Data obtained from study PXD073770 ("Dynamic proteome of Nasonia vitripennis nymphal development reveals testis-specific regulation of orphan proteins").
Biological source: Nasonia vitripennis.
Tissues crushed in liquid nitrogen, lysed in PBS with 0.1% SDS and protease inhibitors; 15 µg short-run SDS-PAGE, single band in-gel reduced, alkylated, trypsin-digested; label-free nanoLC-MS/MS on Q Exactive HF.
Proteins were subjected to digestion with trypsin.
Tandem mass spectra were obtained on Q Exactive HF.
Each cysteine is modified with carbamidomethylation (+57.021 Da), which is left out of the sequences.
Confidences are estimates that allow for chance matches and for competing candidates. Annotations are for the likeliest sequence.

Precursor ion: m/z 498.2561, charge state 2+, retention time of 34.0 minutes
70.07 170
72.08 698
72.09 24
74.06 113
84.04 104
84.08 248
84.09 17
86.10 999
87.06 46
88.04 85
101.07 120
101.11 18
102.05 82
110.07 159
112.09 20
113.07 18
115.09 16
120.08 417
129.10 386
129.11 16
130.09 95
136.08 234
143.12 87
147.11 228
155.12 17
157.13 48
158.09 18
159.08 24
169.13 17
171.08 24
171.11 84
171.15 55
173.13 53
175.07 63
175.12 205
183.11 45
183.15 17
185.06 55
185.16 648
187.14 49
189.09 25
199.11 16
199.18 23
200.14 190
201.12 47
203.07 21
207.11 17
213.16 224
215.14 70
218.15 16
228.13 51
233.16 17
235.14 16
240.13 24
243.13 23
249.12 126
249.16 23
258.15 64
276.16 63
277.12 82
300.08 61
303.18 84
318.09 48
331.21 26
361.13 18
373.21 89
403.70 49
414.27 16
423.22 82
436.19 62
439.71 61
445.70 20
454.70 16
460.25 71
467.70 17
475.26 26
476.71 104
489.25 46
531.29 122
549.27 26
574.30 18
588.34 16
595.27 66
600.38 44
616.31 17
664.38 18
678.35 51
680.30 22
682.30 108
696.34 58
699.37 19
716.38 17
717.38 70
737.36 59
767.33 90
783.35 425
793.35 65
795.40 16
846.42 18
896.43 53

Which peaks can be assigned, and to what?
V immonium: 72.08
T immonium: 74.06
E-18 immonium: 84.04
K-17 immonium: 84.08
L/I immonium: 86.10
D immonium: 88.04
K immonium: 101.11
E immonium: 102.05
F immonium: 120.08
y1-18: 129.10
y1-17: 130.09
y1: 147.11
internal-TS-18: 171.08
a2: 185.16
internal-LT-28: 187.14
internal-TS: 189.09
b2: 213.16
internal-LT: 215.14
internal-FE-28: 249.12
y2-18: 258.15
y2: 276.16
internal-FE: 277.12
internal-TSGD: 361.13
y3: 423.22
y8-18(2+): 439.71
precursor-18(2+): 489.25
y5: 595.27
y6: 682.30
y7: 783.35
y8: 896.43

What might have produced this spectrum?
VLTSGDFEK
Assignment confidence: 99%
Close rivals: none

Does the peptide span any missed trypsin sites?
No missed cleavages.

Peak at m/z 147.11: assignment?
The m/z 147.11 peak is y1, meaning the last residue (K), charge 1+.